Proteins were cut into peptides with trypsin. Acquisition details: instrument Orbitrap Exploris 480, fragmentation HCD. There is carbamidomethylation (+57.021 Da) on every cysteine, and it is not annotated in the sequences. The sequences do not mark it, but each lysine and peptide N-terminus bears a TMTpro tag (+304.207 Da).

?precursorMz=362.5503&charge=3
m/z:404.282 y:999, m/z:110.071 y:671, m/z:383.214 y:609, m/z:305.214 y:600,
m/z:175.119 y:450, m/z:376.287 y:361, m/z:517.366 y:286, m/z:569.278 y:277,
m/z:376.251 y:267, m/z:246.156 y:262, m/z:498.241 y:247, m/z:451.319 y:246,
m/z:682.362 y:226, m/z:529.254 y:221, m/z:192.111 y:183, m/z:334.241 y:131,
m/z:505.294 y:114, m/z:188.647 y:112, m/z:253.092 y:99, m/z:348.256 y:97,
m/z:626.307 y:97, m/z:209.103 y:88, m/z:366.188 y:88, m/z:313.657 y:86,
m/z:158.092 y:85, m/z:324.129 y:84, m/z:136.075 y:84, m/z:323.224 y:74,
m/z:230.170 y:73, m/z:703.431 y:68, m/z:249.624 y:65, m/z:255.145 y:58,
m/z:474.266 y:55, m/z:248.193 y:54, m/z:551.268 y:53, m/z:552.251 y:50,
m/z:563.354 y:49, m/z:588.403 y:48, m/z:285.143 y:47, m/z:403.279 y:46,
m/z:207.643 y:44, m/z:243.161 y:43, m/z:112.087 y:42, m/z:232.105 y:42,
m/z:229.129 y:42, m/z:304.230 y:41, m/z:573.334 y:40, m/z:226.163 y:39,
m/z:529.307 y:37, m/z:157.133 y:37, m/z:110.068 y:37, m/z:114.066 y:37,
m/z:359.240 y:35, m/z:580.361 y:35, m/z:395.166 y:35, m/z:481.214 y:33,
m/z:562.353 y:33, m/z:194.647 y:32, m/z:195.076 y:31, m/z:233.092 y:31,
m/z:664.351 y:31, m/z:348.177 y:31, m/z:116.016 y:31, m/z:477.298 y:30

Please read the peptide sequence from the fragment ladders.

The precursor ion at m/z 362.5503 carries charge 3+, so its neutral mass is 1084.629 Da.

y series, read from the C-terminus, beginning at water plus a proton (19.018):
y1 175.119: +156.101 = R
y2 246.156: +71.037 = A
y3 383.214: +137.058 = H
y4 498.241: +115.027 = D
y5 569.278: +71.037 = A
y6 682.362: +113.084 = L/I
Last y ion to MH+: 403.27 = V with the terminal +304.21

Series: b; read from: N-terminus; start: a proton (1.007):
b1 404.282: +403.275 = V with the terminal +304.21
b2 517.366: +113.084 = L/I
b3 588.403: +71.037 = A
b4 703.431: +115.028 = D
From the last b ion up to MH+ less water: 364.19 = a gap (residues unknown)

So the match is VLADHAR, and its mass works out to 1084.631 Da. The steps do not tell L from I, so the letters chosen there are not shown by the ladders.

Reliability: firm, 99%
Ions assigned: b1 at 404.282; imm(H) at 110.071; y3 at 383.214; tag ion at 305.214; y1 at 175.119; a1 at 376.287; b2 at 517.366; y5 at 569.278; y2 at 246.156; y4 at 498.241; y6 at 682.362; y3^2 at 192.111; int(DH) at 253.092; int(HA) at 209.103; y3-NH3 at 366.188; y1-NH3 at 158.092; int(ADH) at 324.129; b4 at 703.431; y4^2 at 249.624; y5-H2O at 551.268; y5-NH3 at 552.251; b3 at 588.403; y5^2 at 285.143; imm(R-NH3) at 112.087; y2-NH3 at 229.129; int(ADHA) at 395.166; y4-NH3 at 481.214; y6-H2O at 664.351